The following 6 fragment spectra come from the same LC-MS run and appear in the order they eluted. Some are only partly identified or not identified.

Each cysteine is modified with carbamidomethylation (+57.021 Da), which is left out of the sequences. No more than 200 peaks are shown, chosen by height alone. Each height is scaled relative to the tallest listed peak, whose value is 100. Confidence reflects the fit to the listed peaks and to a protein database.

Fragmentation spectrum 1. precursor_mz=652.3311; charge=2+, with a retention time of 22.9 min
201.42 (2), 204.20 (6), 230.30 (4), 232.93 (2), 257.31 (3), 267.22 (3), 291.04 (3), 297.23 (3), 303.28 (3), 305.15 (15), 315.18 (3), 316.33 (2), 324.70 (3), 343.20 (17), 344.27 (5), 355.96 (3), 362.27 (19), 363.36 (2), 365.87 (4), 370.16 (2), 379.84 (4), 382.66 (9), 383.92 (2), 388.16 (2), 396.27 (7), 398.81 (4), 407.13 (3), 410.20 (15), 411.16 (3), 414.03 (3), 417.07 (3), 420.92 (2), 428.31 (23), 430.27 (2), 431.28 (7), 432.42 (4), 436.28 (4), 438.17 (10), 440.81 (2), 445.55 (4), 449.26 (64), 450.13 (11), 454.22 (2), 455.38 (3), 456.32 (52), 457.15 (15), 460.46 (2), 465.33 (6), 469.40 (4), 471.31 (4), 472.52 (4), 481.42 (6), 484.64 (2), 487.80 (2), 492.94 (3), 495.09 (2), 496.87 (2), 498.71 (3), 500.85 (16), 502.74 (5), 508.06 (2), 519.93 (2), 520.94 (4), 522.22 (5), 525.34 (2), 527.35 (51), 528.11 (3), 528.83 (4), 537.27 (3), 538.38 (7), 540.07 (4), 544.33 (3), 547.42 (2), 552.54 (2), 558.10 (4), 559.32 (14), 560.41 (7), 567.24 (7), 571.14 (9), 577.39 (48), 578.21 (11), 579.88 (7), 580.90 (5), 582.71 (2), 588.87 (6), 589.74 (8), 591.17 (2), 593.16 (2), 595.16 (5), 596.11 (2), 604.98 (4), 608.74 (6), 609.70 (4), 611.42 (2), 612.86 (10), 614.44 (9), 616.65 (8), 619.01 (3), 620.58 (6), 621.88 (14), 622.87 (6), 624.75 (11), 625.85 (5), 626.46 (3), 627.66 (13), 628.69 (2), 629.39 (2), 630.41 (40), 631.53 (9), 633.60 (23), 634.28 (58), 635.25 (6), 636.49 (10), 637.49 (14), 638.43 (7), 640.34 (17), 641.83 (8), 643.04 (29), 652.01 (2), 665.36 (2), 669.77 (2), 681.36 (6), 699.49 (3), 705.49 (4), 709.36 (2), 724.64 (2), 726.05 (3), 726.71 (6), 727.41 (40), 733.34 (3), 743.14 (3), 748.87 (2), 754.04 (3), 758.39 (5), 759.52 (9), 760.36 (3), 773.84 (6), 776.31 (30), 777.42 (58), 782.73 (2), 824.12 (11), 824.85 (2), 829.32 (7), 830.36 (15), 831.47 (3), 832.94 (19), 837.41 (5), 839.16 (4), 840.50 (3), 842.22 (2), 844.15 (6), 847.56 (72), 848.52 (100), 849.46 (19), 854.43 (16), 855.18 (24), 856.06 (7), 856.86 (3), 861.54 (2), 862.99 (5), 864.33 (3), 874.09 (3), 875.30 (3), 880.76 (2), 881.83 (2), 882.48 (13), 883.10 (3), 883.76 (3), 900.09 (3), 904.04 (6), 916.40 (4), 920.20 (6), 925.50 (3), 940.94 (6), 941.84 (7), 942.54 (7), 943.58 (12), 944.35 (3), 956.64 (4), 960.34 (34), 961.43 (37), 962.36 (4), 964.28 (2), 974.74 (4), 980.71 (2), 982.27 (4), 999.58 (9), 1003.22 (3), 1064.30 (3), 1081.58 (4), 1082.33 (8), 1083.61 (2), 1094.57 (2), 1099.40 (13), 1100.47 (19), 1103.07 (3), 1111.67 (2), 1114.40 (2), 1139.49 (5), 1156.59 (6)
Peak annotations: 204.20 -> y2; 305.15 -> y3; 315.18 -> a4; 343.20 -> b4; 362.27 -> y4; 363.36 -> y4 M+1; 428.31 -> a5; 431.28 -> y5-18; 449.26 -> y5; 450.13 -> y5 M+1; 456.32 -> b5; 457.15 -> b5 M+1; 527.35 -> b6; 559.32 -> y6-18; 577.39 -> y6; 578.21 -> y6 M+1; 709.36 -> b8-18; 727.41 -> b8; 777.42 -> y8; 837.41 -> b9-18; 848.52 -> y9; 849.46 -> y9 M+1; 925.50 -> b10-17; 942.54 -> b10; 961.43 -> y10; 962.36 -> y10 M+1; 999.58 -> b11; 1100.47 -> b12
Candidate sequences:
#1 GGDIIAQ[Deamidated]AQSGTGK	probable
Elemental formula: C53H90N16O22 | Matched intensity: 37%

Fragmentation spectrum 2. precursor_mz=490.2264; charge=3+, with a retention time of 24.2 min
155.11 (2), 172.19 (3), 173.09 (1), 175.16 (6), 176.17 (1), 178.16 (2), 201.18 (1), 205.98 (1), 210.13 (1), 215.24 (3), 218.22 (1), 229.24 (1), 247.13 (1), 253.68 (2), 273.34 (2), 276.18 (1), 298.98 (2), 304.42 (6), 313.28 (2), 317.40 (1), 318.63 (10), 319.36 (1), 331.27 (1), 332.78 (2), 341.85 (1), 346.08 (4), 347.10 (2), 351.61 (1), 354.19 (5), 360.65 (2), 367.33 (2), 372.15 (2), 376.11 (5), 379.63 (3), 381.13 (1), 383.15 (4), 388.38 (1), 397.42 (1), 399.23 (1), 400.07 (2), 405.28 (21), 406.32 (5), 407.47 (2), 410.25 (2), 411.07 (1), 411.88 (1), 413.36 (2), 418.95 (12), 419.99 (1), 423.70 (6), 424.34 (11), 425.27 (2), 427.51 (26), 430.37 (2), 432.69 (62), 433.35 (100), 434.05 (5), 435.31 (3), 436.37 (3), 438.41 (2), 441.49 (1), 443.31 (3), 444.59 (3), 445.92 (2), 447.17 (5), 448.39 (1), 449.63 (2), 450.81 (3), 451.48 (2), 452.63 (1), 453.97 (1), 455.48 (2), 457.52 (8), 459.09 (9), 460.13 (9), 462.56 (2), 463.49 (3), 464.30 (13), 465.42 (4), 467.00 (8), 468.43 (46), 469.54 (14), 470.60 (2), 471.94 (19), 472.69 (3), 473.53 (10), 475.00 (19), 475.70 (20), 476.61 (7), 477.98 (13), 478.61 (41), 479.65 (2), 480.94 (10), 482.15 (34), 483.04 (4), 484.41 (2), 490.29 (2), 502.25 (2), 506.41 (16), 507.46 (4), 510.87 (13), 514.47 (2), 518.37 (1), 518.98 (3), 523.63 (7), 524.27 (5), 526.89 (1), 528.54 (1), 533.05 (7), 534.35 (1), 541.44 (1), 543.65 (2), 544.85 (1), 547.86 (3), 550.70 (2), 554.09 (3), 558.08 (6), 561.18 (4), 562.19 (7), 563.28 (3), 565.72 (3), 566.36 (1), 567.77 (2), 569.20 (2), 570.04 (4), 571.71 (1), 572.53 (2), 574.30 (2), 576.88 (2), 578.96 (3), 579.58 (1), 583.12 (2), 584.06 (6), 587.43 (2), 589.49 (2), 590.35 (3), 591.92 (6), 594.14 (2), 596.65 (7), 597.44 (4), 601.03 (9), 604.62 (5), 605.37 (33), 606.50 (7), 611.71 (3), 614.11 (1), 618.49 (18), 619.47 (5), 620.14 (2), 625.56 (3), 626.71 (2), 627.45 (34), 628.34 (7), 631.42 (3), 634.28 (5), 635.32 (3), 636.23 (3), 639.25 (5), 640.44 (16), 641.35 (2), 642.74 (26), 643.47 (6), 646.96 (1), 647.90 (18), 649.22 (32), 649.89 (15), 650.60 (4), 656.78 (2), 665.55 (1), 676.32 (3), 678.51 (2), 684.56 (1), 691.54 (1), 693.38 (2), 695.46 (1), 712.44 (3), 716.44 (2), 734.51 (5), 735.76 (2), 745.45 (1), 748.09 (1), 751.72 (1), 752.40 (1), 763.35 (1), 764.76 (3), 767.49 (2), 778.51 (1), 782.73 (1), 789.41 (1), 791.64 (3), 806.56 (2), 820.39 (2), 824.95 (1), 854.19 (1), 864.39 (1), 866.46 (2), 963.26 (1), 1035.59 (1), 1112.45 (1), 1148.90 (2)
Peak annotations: 172.19 -> b2; 175.16 -> y1; 318.63 -> b6^2; 405.28 -> y3; 406.32 -> y3 M+1; 432.69 -> b8^2; 473.53 -> b9-18^2; 482.15 -> b9^2; 506.41 -> y4; 507.46 -> y4 M+1; 601.03 -> y10^2; 605.37 -> y5; 606.50 -> y5 M+1; 636.23 -> b6; 640.44 -> y11-18^2; 647.90 -> b12^2; 649.22 -> y11^2; 734.51 -> y6
Candidate sequences:
#1 GNPTVEVEVTTER plus a calcium ion in place of two protons (+37.947 Da), site not determined	uncertain

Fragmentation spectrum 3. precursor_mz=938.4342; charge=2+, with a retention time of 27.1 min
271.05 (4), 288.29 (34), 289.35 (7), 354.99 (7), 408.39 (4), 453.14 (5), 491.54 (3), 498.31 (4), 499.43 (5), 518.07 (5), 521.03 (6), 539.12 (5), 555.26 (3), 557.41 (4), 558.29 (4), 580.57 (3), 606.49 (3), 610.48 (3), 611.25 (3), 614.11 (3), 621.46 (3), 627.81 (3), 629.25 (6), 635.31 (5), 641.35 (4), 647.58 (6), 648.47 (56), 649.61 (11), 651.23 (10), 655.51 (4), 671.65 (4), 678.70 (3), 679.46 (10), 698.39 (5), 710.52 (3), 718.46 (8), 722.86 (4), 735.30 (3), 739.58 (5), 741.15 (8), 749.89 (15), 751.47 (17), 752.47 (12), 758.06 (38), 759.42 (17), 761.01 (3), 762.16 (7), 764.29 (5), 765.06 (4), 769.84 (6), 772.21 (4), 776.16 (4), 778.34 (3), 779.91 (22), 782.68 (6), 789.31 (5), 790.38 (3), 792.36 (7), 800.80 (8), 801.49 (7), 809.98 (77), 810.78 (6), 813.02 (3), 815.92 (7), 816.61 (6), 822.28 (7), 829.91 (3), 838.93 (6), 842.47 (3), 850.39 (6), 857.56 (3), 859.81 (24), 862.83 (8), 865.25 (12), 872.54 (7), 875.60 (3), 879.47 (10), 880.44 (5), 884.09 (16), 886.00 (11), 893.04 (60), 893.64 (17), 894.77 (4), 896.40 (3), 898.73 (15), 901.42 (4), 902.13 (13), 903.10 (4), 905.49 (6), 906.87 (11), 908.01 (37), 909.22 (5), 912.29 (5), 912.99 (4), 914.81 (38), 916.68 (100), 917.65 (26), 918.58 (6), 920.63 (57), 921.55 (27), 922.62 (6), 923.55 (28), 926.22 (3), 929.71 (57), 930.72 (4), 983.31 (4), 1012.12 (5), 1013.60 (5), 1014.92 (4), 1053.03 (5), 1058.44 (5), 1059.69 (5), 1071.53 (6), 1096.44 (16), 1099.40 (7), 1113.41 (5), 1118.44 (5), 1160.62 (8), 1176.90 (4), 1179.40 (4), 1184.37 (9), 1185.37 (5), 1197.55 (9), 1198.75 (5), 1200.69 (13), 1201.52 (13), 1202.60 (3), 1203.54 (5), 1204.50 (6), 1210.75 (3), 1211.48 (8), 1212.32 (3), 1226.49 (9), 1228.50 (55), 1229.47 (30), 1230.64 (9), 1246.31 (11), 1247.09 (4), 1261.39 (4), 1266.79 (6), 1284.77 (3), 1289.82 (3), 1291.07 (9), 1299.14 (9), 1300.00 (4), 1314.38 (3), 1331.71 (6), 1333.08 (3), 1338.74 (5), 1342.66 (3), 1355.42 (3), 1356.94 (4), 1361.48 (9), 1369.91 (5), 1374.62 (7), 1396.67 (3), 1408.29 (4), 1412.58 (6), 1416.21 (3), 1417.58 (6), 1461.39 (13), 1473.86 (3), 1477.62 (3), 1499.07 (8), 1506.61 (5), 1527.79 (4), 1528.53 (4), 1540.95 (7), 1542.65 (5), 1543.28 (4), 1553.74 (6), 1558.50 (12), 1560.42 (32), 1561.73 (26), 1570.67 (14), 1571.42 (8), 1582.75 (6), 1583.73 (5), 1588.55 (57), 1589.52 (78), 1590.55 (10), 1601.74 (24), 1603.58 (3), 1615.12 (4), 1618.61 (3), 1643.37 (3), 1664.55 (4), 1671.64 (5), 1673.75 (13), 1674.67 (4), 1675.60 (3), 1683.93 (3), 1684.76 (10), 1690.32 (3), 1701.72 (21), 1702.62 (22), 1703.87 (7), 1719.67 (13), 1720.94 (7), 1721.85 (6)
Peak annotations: no ion series assigned
Candidate sequences: unidentified

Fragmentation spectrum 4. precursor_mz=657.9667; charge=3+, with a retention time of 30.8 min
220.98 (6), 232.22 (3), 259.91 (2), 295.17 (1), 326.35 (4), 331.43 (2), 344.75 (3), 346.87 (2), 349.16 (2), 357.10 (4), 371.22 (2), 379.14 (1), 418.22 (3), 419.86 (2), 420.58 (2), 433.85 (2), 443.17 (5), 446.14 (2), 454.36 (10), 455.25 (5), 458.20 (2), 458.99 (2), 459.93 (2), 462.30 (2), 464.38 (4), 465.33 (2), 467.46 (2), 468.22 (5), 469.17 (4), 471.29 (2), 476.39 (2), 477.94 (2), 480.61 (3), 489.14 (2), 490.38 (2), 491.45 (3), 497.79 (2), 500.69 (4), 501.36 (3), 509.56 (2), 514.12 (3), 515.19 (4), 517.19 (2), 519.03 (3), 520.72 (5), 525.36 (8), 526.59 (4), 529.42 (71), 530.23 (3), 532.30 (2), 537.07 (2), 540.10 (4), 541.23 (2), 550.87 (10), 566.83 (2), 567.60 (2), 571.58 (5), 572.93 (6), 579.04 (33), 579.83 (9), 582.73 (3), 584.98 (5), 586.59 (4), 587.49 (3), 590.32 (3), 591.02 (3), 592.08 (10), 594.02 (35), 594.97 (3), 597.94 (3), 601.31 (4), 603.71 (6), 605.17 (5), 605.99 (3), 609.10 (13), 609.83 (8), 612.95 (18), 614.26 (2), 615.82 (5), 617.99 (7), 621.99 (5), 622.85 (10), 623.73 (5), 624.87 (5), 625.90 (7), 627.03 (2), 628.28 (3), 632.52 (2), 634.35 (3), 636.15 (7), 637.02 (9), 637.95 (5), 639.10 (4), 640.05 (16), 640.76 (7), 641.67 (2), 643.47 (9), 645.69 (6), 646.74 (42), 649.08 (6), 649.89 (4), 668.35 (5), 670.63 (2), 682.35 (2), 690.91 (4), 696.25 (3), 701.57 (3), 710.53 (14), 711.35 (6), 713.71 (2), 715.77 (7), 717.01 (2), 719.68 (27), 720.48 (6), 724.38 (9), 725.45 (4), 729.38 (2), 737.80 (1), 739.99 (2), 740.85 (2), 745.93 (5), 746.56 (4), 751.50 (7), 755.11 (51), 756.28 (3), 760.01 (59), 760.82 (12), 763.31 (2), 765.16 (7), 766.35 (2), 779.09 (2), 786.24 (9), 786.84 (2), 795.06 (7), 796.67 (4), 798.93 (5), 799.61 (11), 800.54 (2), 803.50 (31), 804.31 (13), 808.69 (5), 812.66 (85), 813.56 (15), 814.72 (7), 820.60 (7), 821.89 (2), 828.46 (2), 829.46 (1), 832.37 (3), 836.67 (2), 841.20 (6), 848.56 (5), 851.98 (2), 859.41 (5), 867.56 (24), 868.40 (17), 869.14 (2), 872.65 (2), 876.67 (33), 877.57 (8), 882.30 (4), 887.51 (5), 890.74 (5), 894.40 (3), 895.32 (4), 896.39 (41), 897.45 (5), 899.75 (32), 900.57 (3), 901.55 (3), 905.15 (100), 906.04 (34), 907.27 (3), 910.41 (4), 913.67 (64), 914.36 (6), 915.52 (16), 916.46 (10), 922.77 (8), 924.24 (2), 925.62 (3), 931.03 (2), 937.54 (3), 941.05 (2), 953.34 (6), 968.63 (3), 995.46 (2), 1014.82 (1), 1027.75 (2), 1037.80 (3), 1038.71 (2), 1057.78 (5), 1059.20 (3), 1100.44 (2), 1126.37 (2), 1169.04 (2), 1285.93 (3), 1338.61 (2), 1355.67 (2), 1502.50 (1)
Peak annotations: 454.36 -> y4; 525.36 -> y5; 529.42 -> b10^2; 594.02 -> b11^2; 612.95 -> y12^2; 634.35 -> b6; 710.53 -> y14-18^2; 719.68 -> y14^2; 724.38 -> b14^2; 755.11 -> y15^2; 760.01 -> b15^2; 786.24 -> y8; 799.61 -> b16-18^2; 803.50 -> y16-18^2; 812.66 -> y16^2; 867.56 -> y17-18^2; 876.67 -> y17^2; 905.15 -> y18^2; 913.67 -> b18^2; 915.52 -> y9; 916.46 -> y9 M+1
Candidate sequences:
#1 YGQDAVNVGDEGGFAPPIK, carrying a calcium ion in place of two protons (+37.947 Da) at an undetermined site	probable

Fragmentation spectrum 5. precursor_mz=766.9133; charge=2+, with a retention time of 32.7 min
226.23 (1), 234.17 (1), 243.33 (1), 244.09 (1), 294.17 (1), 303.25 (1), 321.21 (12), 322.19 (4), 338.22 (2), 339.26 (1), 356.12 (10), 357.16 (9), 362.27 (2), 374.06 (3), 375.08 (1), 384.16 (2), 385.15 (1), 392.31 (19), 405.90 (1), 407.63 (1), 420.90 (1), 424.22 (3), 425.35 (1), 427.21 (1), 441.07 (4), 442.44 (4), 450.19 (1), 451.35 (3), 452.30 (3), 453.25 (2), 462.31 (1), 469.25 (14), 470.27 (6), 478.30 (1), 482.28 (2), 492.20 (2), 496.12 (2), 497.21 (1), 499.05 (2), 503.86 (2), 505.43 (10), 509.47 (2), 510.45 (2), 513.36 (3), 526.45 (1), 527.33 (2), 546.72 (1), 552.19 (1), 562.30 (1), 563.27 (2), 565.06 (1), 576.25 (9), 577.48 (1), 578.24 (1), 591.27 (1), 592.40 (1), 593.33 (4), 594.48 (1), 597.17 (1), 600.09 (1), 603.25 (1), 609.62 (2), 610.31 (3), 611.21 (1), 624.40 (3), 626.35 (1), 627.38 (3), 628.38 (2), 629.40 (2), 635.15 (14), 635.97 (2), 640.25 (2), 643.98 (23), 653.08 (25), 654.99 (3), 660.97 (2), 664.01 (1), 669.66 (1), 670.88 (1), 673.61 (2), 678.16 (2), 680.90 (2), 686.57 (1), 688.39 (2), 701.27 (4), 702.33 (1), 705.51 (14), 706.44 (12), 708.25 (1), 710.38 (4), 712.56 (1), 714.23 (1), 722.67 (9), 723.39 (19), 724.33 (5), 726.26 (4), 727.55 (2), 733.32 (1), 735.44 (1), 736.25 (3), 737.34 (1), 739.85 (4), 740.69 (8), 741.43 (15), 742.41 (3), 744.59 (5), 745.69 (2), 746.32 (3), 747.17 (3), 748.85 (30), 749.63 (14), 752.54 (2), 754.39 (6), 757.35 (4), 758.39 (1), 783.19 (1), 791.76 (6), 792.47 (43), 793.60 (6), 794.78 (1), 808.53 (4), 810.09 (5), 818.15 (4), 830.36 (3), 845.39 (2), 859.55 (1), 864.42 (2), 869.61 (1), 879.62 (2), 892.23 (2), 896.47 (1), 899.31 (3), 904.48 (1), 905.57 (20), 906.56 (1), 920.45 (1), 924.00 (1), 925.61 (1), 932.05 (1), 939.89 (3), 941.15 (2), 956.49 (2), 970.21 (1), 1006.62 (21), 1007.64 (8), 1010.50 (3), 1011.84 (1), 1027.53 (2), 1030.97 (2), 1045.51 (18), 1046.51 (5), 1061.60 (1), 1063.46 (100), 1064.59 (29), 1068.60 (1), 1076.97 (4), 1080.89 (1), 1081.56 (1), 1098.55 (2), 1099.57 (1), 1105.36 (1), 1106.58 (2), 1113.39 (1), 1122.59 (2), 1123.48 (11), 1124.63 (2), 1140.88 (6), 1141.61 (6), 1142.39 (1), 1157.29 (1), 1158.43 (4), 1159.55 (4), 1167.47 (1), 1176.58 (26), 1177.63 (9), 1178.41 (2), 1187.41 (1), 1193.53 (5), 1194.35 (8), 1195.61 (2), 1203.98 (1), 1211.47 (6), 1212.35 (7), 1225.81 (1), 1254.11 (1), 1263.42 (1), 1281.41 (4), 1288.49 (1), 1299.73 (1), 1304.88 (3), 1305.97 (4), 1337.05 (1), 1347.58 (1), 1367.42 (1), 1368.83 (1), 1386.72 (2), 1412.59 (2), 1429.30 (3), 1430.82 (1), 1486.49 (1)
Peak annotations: 321.21 -> y3; 392.31 -> y4; 442.44 -> a4; 505.43 -> y5; 527.33 -> b5; 576.25 -> y6; 610.31 -> b6-18; 611.21 -> b6-18 M+1; 643.98 -> y13-18^2; 653.08 -> y13^2; 688.39 -> y7-17; 705.51 -> y7; 723.39 -> b7-18; 741.43 -> b7; 742.41 -> b7 M+1; 792.47 -> y8; 793.60 -> y8 M+1; 905.57 -> y9; 906.56 -> y9 M+1; 1006.62 -> y10; 1007.64 -> y10 M+1; 1010.50 -> b10-18; 1045.51 -> y11-18; 1063.46 -> y11; 1064.59 -> y11 M+1; 1123.48 -> b11-18; 1141.61 -> b11; 1176.58 -> y12; 1177.63 -> y12 M+1; 1195.61 -> b12-17; 1304.88 -> y13
Candidate sequences:
#1 IN[Deamidated]QIGTISEAIASSK	favoured
#2 INQ[Deamidated]IGTISEAIASSK	outside chance

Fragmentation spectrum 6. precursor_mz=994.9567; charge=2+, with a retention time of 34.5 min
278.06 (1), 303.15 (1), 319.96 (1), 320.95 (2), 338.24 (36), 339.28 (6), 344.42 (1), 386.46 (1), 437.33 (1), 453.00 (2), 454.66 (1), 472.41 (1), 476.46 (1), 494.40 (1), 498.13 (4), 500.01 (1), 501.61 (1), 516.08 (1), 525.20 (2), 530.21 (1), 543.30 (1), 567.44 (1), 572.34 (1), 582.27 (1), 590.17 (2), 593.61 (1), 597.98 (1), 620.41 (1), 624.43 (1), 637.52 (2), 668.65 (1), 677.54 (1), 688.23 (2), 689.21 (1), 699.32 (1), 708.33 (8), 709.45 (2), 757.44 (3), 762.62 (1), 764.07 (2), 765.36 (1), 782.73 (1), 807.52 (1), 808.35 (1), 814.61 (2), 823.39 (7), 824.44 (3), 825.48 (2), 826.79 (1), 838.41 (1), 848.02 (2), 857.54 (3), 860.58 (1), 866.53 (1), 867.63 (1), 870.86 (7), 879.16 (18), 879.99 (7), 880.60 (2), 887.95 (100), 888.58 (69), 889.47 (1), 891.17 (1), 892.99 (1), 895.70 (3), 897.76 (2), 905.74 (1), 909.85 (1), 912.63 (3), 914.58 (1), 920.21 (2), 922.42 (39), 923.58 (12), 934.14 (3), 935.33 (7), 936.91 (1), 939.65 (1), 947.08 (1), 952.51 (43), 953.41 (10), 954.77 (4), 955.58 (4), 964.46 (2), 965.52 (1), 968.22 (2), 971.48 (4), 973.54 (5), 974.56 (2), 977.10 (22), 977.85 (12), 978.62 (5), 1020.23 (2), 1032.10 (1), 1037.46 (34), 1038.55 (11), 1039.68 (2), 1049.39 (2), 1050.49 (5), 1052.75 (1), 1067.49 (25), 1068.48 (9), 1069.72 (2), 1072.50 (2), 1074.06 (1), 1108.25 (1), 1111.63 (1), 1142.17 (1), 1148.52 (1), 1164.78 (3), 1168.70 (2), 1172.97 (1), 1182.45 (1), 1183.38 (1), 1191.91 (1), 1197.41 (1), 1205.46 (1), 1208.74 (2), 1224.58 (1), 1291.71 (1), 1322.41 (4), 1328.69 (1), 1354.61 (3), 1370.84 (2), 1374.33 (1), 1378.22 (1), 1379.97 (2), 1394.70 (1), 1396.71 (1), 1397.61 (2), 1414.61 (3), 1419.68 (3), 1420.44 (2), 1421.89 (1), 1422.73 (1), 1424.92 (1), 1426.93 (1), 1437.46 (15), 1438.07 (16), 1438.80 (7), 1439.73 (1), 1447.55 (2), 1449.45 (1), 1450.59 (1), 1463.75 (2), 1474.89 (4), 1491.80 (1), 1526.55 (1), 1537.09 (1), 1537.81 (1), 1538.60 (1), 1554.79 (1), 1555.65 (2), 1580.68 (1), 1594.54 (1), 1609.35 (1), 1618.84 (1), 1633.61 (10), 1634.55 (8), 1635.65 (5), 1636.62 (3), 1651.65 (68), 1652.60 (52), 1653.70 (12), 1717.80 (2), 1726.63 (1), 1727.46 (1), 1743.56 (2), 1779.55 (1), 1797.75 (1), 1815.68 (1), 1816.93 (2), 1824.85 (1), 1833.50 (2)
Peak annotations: 338.24 -> y2; 525.20 -> y9-18^2; 814.61 -> y14^2; 879.16 -> y15-18^2; 887.95 -> y15^2; 922.42 -> b8; 923.58 -> b8 M+1; 952.51 -> y8; 953.41 -> y8 M+1; 1037.46 -> b9; 1038.55 -> b9 M+1; 1050.49 -> y9-17; 1067.49 -> y9; 1068.48 -> y9 M+1; 1397.61 -> y12-17; 1414.61 -> y12; 1633.61 -> b15-18; 1634.55 -> b15-18 M+1; 1651.65 -> b15; 1652.60 -> b15 M+1
Candidate sequences:
#1 VDFNVPLDDGNITNDYR with a sodium ion in place of a proton (+21.982 Da); the site is not settled	probable

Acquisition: Source organism: Trypanosoma brucei. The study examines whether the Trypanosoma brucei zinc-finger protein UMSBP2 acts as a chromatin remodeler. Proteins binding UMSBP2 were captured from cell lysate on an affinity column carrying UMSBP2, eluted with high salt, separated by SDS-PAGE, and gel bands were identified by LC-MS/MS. Conditions of this sample: material: cell lysate; treatment: affinity pull-down with TbUMSBP2 bait; extract: high-salt eluate, SDS-PAGE gel band, tryptic digest. enzyme=trypsin. Recorded with CID fragmentation (instrument: LTQ Orbitrap). Fragments were measured at unit resolution, so match them within 0.5 m/z.